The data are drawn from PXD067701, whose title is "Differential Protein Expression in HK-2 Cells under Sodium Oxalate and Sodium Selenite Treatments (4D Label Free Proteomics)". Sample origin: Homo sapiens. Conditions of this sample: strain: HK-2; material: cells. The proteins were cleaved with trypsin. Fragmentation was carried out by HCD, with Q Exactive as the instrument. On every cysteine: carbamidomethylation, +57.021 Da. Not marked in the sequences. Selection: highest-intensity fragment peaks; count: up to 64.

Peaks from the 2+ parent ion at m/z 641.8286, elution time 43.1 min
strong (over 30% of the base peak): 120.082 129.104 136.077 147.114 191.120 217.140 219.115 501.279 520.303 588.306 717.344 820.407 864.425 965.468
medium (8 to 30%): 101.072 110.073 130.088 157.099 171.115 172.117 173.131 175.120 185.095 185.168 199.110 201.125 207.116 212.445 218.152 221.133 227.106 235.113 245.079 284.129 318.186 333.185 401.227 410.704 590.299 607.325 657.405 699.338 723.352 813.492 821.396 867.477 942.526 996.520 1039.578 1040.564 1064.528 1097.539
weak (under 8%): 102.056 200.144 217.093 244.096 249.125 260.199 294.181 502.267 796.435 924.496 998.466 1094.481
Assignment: AFVTFESPADAK - 0.99
Mods: none | Elemental formula: C59H87N13O19 | Monoisotopic mass: 1281.6241 Da | Precursor error: +14.4 ppm | Matched intensity: 54% | Cleavages seen: 9 of 11 | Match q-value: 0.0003 | Measured neutral mass: 1281.643 Da | Cleavage: one end was not made by the enzyme
Interpreted peaks: 219.115 is b2; 191.120 is a2; 965.468 is y9; 120.082 is imm. F; 129.104 is y1-18; 501.279 is y5; 588.306 is y6; 717.344 is y7; 864.425 is y8; 147.114 is y1; 157.099 is internal SP-28; 1064.528 is y10; 201.125 is y2-17; 185.095 is internal SP; 130.088 is y1-17; 284.129 is internal PAD; 318.186 is b3; 699.338 is y7-18; 401.227 is b4-18; 218.152 is y2; 221.133 is internal TF-28; 333.185 is y3; 249.125 is internal TF; 200.144 is y2-18; 102.056 is imm. E